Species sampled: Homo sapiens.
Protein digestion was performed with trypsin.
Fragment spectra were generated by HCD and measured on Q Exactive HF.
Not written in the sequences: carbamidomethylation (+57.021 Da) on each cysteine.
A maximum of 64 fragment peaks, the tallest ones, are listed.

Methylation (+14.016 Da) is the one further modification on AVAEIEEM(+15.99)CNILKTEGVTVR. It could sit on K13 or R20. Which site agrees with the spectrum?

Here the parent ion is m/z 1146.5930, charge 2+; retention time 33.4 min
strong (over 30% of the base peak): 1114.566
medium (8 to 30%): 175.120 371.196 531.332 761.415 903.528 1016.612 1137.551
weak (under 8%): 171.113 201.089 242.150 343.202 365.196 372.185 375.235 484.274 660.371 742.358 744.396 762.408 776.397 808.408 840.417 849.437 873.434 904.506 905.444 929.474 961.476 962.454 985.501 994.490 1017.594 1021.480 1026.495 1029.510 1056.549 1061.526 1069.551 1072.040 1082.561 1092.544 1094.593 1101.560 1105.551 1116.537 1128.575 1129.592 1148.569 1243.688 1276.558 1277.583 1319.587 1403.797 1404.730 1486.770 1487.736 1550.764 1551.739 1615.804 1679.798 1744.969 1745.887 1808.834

The evidence from y1 at 175.120, y5 at 531.332 and y7 at 761.415 fits K13 and not R20. Modification site K13, peptide AVAEIEEM(+15.99)CNILK(+14.02)TEGVTVR.

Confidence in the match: 0.90
Peak labels: 171.113 b2 | 175.120 y1 | 242.150 b3 | 371.196 b4 | 375.235 y3 | 484.274 b5 | 531.332 y5 | 660.371 y6 | 742.358 b7 | 744.396 y7-NH3 | 761.415 y7 | 840.417 y14(2+) | 903.528 y8 | 961.476 y16(2+) | 1016.612 y9 | 1061.526 y18(2+) | 1276.558 b11